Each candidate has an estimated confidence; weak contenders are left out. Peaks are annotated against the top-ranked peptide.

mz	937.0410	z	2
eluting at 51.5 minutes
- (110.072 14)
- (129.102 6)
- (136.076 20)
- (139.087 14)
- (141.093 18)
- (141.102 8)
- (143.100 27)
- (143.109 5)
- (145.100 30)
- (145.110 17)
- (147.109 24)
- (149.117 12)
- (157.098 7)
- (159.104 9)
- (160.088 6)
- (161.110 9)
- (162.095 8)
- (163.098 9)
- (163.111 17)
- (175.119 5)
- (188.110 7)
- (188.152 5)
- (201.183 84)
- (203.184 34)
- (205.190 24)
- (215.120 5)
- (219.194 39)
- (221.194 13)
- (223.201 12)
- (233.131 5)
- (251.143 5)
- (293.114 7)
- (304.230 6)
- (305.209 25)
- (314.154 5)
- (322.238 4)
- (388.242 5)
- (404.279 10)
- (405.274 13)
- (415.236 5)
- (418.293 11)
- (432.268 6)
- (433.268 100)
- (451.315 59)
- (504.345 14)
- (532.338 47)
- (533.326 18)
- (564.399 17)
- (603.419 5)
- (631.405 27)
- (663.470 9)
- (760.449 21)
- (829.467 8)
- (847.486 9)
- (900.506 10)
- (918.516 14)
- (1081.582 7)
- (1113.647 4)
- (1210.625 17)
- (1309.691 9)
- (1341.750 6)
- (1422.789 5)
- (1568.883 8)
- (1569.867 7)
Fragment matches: 451.32 -> y1 | 564.40 -> y2 | 663.47 -> y3 | 1113.65 -> y7 | 1341.75 -> y9 | 433.27 -> b1 | 532.34 -> b2 | 631.41 -> b3 | 760.45 -> b4 | 847.49 -> b5 | 918.52 -> b6 | 1081.58 -> b7 | 1210.63 -> b8 | 1309.69 -> b9 | 1422.79 -> b10 | 829.47 -> b5-H2O | 900.51 -> b6-H2O | 405.27 -> a1 | 504.35 -> a2 | 603.42 -> a3 | 293.11 -> int YE | 136.08 -> immonium Y | 305.21 -> intact tag
Putative peptide: (itraq8)-QVVESAYEVIK(itraq8) (almost certain)
Chemical formula: C71[13C]14H141N19[15N]2O25; Theoretical neutral mass: 1872.0818 Da; Mass error: -7.7 ppm; Order taken from the database: none

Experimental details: The sample originates from Homo sapiens. Conditions of this sample: material: uterosacral ligament connective tissue. The digest was prepared with trypsin. Recorded on Q Exactive.